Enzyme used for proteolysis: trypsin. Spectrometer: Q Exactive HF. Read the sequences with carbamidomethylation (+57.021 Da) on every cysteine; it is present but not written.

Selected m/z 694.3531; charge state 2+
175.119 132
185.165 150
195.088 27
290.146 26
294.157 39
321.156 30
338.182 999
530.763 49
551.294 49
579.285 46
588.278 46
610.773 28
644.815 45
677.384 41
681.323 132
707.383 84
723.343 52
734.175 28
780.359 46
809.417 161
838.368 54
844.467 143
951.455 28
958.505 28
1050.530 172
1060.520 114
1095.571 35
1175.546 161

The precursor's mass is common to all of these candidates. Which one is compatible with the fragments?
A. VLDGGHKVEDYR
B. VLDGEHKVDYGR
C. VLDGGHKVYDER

A = VLDGGHKVEDYR. b and y ion matches: 13 for A, 6 for B and 11 for C.

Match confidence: 99%
Identified fragments: 175.119: y1, 338.182: y2, 681.323: y5, 809.417: y6, 1060.520: y9, 530.763: y9++, 1175.546: y10, 588.278: y10++, 644.815: y11++, 579.285: b6, 290.146: b6++, 707.383: b7, 1050.530: b10, 321.156: y2-NH3, 185.165: a2, 551.294: a6, 195.088: int. GH